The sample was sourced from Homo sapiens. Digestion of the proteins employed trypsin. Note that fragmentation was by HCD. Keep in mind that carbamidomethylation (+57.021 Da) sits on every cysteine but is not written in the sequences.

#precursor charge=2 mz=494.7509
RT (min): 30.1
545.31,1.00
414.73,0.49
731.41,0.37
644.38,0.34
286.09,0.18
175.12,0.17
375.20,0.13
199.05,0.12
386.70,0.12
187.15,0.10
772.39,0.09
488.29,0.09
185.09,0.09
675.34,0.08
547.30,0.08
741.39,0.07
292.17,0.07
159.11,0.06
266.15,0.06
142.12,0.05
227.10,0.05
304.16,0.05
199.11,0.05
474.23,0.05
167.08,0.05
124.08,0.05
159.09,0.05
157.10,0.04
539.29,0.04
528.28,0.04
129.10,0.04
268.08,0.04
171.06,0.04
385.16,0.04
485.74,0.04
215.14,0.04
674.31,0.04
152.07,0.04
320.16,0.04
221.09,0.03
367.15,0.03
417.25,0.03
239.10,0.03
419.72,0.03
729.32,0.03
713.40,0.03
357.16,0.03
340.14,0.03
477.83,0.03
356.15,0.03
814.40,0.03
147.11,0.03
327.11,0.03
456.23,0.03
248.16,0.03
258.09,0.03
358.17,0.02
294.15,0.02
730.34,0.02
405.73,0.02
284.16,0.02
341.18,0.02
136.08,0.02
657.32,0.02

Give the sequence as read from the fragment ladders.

For precursor m/z 494.7509 and charge 2+: neutral mass 987.487 Da.

y-ion ladder, read starting at the C-terminus, from H2O plus a proton (19.018):
y1 175.12: +156.10 = R
y2 304.16: +129.04 = E
y3 375.20: +71.04 = A
y4 488.29: +113.09 = L/I
y5 545.31: +57.02 = G
y6 644.38: +99.07 = V
y7 731.41: +87.03 = S
Step from the final y ion to the whole peptide (MH+): 257.08 = perhaps C(+57.02) + P, or E + Q (order unknown)

Combined: <gap 257.08>SVGLAER. These steps give only the mass of each gap. L is written for L/I.

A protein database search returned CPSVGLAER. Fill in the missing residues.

The gap of 257.08 is C(+57.02)P, calculated 257.083.
Whole peptide: calculated 987.481 Da, measured 987.487.

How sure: very high
Assignments:
mz,ion
545.31,y5
414.73,y8^2
731.41,y7
644.38,y6
175.12,y1
375.20,y3
488.29,y4
185.09,int. PS
266.15,int. PSV-H2O
304.16,y2
167.08,int. PS-H2O
157.10,int. VG
528.28,y5-NH3
129.10,int. VG-CO
485.74,precursor-H2O^2
713.40,y7-H2O
327.11,b3-H2O
258.09,b2
358.17,y3-NH3
405.73,y8-H2O^2
284.16,int. PSV
341.18,int. PSVG